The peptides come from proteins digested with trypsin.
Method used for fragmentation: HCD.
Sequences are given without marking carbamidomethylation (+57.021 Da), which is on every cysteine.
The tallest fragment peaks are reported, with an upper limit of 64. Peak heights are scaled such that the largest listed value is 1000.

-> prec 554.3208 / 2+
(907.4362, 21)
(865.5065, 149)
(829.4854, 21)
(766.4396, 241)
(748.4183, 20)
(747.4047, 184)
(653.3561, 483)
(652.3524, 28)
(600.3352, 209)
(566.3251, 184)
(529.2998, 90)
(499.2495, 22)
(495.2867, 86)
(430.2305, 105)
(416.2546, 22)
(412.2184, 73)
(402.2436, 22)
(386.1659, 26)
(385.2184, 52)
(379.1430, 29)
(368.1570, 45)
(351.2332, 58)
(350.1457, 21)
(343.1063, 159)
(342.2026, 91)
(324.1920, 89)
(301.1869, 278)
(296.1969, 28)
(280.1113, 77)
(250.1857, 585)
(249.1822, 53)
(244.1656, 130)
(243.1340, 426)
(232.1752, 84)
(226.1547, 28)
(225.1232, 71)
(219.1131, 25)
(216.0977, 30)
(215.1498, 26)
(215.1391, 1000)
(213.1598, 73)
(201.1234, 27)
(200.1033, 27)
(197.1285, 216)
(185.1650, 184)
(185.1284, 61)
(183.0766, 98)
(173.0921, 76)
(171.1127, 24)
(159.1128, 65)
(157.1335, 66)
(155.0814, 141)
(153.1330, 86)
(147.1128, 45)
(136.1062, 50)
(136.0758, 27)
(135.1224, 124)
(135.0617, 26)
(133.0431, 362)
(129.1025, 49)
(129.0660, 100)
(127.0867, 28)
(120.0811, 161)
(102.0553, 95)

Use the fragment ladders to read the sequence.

From precursor m/z 554.3208 and charge 2+, the neutral mass comes to 1106.627 Da.

Take water plus a proton (19.018) as the start and read the y series from the C-terminus:
y1 153.1330: +134.1152 = K(+6.02)
y2 250.1857: +97.0527 = P
y3 351.2332: +101.0475 = T
y5 495.2867: +144.0535 = a gap consistent with G + S
y6 566.3251: +71.0384 = A
y7 653.3561: +87.0310 = S
y8 766.4396: +113.0835 = L/I
y9 865.5065: +99.0669 = V
Final y -> MH+: 242.13 = a gap consistent with E + L/I, or K + N

b ladder, starting at 1.007 for a proton, read from the N-terminus:
b2 243.1340: +242.1267 = a gap consistent with E + L/I, or K + N
b3 342.2026: +99.0686 = V

These singly charged ions give only part of the sequence: <242.1267>VLSA<144.0535>TPK(+6). Each L may be isoleucine.

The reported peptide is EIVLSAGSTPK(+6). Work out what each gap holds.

242.1267 = EI (calculated 242.127)
144.0535 = GS (calculated 144.053)
Calculated mass 1106.628 Da; observed 1106.627 Da.

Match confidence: 99%
Assigned peaks: 153.1330: y1, 250.1857: y2, 351.2332: y3, 495.2867: y5, 566.3251: y6, 653.3561: y7, 766.4396: y8, 865.5065: y9, 243.1340: b2, 342.2026: b3, 135.1224: y1-H2O, 136.1062: y1-NH3, 232.1752: y2-H2O, 225.1232: b2-H2O, 324.1920: b3-H2O, 102.0553: a1, 215.1391: a2, 129.0660: AG internal, 185.1650: IV-CO internal, 201.1234: LS internal, 213.1598: IV internal, 216.0977: SAG internal